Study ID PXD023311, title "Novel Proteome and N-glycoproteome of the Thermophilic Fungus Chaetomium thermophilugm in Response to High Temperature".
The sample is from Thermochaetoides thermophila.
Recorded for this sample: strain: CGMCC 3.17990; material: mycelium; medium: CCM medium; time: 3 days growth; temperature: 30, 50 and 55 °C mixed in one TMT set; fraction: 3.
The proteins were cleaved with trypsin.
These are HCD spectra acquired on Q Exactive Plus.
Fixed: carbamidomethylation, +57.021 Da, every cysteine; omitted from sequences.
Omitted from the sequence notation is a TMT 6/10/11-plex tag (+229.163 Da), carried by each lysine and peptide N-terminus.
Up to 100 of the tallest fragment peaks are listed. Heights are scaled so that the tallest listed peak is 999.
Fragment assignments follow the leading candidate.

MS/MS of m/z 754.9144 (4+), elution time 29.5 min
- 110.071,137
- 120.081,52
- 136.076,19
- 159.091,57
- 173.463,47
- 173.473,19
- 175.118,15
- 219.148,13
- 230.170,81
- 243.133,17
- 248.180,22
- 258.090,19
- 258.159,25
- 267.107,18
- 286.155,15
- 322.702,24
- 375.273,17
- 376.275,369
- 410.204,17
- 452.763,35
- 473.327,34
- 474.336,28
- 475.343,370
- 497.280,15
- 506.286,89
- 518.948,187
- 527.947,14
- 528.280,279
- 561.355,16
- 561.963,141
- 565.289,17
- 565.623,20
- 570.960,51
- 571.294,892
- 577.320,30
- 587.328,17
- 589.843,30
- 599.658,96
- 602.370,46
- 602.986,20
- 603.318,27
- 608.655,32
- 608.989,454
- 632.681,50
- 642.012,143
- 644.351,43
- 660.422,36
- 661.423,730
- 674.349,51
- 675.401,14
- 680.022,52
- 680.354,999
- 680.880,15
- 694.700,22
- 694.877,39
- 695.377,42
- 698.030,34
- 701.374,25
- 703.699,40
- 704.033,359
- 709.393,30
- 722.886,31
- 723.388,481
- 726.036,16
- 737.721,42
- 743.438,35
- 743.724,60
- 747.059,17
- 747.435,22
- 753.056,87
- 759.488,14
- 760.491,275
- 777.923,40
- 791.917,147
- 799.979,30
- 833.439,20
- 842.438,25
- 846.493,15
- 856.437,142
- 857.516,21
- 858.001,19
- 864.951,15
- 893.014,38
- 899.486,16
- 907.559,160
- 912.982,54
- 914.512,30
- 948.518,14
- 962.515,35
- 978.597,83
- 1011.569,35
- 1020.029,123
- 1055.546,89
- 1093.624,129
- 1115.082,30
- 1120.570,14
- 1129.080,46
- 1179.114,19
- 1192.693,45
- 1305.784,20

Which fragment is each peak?
376.28 (y1), 475.34 (y2), 661.42 (y3), 760.49 (y4), 907.56 (y5), 978.60 (y6), 1093.62 (y7), 1192.69 (y8), 1305.78 (y9), 577.32 (y13^3), 452.76 (b7^2), 587.33 (b10^2), 644.35 (b11^2), 694.88 (b12^2), 723.39 (b13^2), 791.92 (b14^2), 528.28 (b14^3), 856.44 (b15^2), 571.29 (b15^3), 912.98 (b16^2), 608.99 (b16^3), 962.52 (b17^2), 642.01 (b17^3), 1020.03 (b18^2), 680.35 (b18^3), 1055.55 (b19^2), 704.03 (b19^3), 1129.08 (b20^2), 753.06 (b20^3), 322.70 (y3-NH3^2), 709.39 (y10-NH3^2), 777.92 (y11-NH3^2), 1120.57 (b20-NH3^2), 243.13 (int(EL)), 258.16 (int(VW-CO)), 267.11 (int(HE)), 286.16 (int(VW)), 110.07 (immonium H), 120.08 (immonium F), 159.09 (immonium W), 230.17 (intact tag), 695.38 (b12^2 M+1)

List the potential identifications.
GTGFGVRPTANTGHELVDAFVWVK (prob. 0.99)

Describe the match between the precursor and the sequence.
Calculation gives m/z 754.9157, hence an error of -1.7 ppm.

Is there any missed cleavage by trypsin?
None present.